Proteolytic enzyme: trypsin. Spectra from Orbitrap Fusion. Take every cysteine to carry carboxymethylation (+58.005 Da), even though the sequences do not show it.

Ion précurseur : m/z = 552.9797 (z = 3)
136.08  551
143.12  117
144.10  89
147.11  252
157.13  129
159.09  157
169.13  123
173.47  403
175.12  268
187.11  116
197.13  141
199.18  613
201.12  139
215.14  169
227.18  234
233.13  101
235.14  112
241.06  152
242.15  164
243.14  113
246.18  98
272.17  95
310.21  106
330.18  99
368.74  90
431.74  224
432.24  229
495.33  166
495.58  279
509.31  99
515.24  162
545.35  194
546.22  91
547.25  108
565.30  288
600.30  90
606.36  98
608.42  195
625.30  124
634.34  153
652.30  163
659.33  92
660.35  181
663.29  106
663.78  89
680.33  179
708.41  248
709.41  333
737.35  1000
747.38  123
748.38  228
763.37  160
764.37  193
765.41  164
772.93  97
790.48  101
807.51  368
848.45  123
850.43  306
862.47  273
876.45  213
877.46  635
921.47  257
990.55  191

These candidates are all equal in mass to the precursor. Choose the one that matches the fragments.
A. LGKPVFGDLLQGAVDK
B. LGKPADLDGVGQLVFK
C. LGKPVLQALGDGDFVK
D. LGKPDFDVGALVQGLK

Option C, LGKPVLQALGDGDFVK.

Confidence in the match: firm, 99%
Marked peaks: a2 143.12, y1 147.11, y3^2 197.13, ALG internal 242.15, y2 246.18, PVL internal 310.21, b7^2 368.74, b5 495.33, PVLQA internal 509.31, y5 565.30, b6 608.42, y6-NH3 663.29, y6 680.33, y7 737.35, b8-NH3 790.48, b8 807.51, y8 850.43, y9 921.47